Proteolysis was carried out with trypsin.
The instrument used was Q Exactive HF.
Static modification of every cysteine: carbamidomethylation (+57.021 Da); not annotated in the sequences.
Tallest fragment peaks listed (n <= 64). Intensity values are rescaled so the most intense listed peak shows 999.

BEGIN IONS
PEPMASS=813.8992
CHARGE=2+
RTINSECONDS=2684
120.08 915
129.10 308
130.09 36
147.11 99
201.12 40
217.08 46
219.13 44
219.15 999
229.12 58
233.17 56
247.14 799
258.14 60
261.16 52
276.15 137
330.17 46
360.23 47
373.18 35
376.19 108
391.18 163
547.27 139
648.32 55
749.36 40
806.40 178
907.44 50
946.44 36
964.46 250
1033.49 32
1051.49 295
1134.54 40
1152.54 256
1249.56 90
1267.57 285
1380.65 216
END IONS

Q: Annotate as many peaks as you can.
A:
  219.15 a2
  120.08 F immonium
  247.14 b2
  129.10 y1-H2O
  1051.49 y11
  1267.57 y13
  1152.54 y12
  964.46 y10
  1380.65 y14
  806.40 y8
  391.18 y3
  547.27 y5
  276.15 y2
  376.19 int(FLD)
  147.11 y1
  1249.56 y13-H2O
  258.14 y2-H2O
  229.12 int(LD)
  233.17 int(FL-CO)
  648.32 y6
  261.16 int(FL)
  907.44 y9
  360.23 b3
  217.08 int(DT)
  330.17 int(LDT)
  749.36 y7
  1134.54 y12-H2O
  201.12 int(LD-CO)
  946.44 y10-H2O
  130.09 y1-NH3
  373.18 y3-H2O
  1033.49 y11-H2O

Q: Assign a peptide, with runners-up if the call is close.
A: VFLDTSGTGTTGVDEK
Conf.: 99%
Competing matches: n/a

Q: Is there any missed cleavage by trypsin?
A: Missed cleavages: none.